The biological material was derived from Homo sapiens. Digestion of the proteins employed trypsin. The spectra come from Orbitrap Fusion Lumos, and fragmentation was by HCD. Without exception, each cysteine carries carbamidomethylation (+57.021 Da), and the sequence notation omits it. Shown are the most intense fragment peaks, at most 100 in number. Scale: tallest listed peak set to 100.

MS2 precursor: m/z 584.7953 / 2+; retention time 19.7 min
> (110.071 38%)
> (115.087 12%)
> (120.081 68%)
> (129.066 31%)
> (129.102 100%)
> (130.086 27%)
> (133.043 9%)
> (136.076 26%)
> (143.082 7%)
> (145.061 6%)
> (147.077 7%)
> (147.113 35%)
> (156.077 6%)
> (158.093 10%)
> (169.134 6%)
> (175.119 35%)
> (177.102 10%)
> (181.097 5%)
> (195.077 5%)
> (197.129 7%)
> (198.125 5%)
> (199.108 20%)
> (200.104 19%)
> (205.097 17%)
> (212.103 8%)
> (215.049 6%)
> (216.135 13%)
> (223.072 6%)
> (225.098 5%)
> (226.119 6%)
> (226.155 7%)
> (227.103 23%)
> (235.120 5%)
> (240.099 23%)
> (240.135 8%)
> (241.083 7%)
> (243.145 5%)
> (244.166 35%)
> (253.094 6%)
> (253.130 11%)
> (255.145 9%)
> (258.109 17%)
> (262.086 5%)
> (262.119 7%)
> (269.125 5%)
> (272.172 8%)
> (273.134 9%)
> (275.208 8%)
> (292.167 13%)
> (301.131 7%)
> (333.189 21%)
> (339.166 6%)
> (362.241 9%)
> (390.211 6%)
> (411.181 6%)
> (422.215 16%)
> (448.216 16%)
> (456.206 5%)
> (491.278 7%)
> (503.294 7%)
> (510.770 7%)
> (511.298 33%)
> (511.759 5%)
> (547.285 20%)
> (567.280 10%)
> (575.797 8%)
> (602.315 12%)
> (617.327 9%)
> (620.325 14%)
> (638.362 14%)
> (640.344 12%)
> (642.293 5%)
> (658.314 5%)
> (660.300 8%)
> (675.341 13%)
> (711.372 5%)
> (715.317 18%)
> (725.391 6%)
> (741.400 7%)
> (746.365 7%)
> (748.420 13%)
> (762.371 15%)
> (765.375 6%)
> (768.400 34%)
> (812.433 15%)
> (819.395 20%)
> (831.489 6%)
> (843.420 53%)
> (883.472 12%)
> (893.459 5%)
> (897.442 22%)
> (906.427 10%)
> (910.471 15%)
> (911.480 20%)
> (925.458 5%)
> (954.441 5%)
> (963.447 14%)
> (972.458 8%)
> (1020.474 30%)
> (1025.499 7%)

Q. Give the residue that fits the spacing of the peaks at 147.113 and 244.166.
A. The gap comes to 97.053. The residue that fits is proline (P), residue mass 97.053.

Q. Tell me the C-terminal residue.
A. Lysine, written K.

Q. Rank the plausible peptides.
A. VPEPEGQTSPK
Chance of being right: 99%

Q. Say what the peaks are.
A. 129.102 y1-H2O | 130.086 y1-NH3 | 147.113 y1 | 169.134 a2 | 197.129 b2 | 226.155 y2-H2O | 244.166 y2 | 422.215 y8++ | 575.797 parent-H2O++ | 617.327 y6 | 746.365 y7 | 843.420 y8 | 972.458 y9
Likely also present: FGGSGSQVDSAR/2 at m/z 584.27, with 175.119 y1 | 205.097 b2 | 262.119 b3 | 333.189 y3 | 448.216 y4 | 547.285 y5 | 675.341 y6 | 762.371 y7 | 819.395 y8 | 906.427 y9 | 963.447 y10 | 1020.474 y11